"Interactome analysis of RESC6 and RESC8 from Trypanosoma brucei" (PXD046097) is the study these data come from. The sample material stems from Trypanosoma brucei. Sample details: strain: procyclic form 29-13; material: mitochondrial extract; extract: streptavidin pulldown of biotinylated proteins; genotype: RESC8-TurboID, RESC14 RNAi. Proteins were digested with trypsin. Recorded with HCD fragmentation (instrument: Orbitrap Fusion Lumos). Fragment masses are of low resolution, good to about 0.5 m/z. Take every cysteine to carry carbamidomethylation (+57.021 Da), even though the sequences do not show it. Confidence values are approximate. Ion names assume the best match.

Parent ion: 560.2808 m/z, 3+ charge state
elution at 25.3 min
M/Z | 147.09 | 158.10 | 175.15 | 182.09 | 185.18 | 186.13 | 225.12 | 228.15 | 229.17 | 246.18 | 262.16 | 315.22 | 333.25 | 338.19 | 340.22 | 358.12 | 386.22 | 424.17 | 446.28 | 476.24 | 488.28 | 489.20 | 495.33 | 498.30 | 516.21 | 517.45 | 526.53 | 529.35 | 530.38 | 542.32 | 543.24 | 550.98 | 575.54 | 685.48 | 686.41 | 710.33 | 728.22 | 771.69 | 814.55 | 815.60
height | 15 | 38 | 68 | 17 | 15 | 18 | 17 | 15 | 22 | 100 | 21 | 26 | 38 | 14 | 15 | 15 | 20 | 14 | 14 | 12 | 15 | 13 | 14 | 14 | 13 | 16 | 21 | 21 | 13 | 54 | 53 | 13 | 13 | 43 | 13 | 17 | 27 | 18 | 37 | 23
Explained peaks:
m/z 175.15: y(1)
m/z 246.18: y(2)
m/z 529.35: y(5)
m/z 685.48: y(7)
m/z 814.55: y(8)
m/z 476.24: y(9)^2
m/z 771.69: y(15)^2
m/z 225.12: b(2)
m/z 158.10: y(1)-17
m/z 228.15: y(2)-18
m/z 229.17: y(2)-17
m/z 710.33: b(7)-18
m/z 424.17: b(8)-18^2
m/z 517.45: b(10)-18^2
m/z 728.22: b(7) or y(14)^2
m/z 686.41: y(7) M+1
m/z 815.60: y(8) M+1
Proposed peptide: HSGDTETHEGVIVAAR
Match confidence: 0.99
Mods: none; Elemental formula: C69H111N23O26; Calculated monoisotopic mass: 1677.8071 Da; Error: +8.0 ppm; Source protein: Large ribosomal subunit protein uL29m (Tb09.160.5240, Q38EM7); Protein positions: 240-255